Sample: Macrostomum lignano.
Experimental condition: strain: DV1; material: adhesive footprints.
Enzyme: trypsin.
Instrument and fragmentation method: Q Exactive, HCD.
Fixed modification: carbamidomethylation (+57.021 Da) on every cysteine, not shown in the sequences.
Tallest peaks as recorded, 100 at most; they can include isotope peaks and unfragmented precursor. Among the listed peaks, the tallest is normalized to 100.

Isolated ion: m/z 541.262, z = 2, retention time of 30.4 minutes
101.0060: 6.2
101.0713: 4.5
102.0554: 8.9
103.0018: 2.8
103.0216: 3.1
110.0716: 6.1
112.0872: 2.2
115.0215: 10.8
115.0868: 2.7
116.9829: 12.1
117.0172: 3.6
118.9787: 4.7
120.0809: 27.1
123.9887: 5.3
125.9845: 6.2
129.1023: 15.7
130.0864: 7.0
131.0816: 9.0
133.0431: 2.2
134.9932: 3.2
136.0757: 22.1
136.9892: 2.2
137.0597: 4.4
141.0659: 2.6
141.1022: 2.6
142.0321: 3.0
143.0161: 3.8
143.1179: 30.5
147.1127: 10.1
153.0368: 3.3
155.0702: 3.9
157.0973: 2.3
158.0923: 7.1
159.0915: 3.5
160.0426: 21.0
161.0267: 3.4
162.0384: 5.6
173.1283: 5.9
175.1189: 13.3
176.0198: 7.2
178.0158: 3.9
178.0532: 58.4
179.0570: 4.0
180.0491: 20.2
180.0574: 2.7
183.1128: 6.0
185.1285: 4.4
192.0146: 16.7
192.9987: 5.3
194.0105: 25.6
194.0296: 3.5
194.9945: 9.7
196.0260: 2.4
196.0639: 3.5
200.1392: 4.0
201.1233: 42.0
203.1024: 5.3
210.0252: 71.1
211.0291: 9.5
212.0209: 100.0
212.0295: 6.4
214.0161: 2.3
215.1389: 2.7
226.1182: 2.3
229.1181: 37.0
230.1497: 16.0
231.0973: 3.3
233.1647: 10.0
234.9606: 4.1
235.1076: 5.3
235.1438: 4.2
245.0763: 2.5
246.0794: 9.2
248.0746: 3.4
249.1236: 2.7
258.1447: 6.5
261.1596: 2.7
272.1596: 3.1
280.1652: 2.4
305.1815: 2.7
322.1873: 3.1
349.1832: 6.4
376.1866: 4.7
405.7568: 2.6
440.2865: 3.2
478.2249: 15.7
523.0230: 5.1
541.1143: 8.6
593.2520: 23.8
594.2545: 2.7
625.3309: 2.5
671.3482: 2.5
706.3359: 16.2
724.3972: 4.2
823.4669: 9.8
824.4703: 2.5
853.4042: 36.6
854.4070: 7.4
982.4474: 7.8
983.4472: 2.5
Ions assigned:
mz,ion
201.1233,a2
229.1181,b2
853.4042,y7
120.0809,imm(F)
593.2520,y5
706.3359,y6
478.2249,y4
175.1189,y1
102.0554,imm(E)
982.4474,y8
854.4070,y7 iso1
158.0923,y1-NH3
349.1832,y3
376.1866,b3
594.2545,y5 iso1
983.4472,y8 iso1
112.0872,imm(R-NH3)
Candidate: VEFLDESSR - 0.50; else VEFIDESSR - 0.50
I/L variants: identical fragment masses.